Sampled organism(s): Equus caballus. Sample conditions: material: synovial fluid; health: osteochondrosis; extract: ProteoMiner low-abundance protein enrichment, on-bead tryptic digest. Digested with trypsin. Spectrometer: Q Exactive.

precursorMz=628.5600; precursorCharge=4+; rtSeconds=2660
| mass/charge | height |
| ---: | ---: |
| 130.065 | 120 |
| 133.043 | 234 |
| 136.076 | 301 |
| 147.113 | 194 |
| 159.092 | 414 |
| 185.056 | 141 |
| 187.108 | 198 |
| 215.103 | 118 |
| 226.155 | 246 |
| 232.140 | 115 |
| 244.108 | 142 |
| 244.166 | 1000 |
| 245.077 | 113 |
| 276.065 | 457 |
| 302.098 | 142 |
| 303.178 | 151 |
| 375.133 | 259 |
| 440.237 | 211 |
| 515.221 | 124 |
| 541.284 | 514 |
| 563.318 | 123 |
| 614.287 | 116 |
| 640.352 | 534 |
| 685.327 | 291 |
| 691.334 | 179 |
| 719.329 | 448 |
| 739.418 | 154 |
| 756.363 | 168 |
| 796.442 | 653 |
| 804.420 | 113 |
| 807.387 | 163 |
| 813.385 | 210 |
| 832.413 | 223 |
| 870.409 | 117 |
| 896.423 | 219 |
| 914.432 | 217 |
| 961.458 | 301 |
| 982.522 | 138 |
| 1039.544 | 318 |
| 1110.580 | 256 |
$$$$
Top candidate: QDRDVAAGTLC[Carbamidomethyl]DVAGWGVVTHAGR (confidence 99%)
PTMs: carbamidomethylation on C11
Elemental formula: C105H167N35O35S
Mass error: +1.0 ppm
Matched intensity: 61%
Bonds covered: 16 of 23
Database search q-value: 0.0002
Organism: Equus caballus
Explained peaks: 232.140 -> y2, 303.178 -> y3, 440.237 -> y4, 541.284 -> y5, 640.352 -> y6, 739.418 -> y7, 796.442 -> y8, 982.522 -> y9, 1039.544 -> y10, 1110.580 -> y11, 515.221 -> b4, 614.287 -> b5, 685.327 -> b6, 756.363 -> b7, 813.385 -> b8, 914.432 -> b9, 896.423 -> b9-H2O, 187.108 -> internal DV-CO, 215.103 -> internal DV, 244.108 -> internal GW, 276.065 -> internal C[Carbamidomethyl]D, 375.133 -> internal C[Carbamidomethyl]DV, 133.043 -> immonium C(cam), 159.092 -> immonium W
Probably co-isolated: RPC[Carbamidomethyl]FSALELDEGYVPK (3+, m/z 627.65): 147.113 -> y1, 244.166 -> y2, 563.318 -> y5, 719.329 -> b6, 807.387 -> y7, 832.413 -> b7, 961.458 -> b8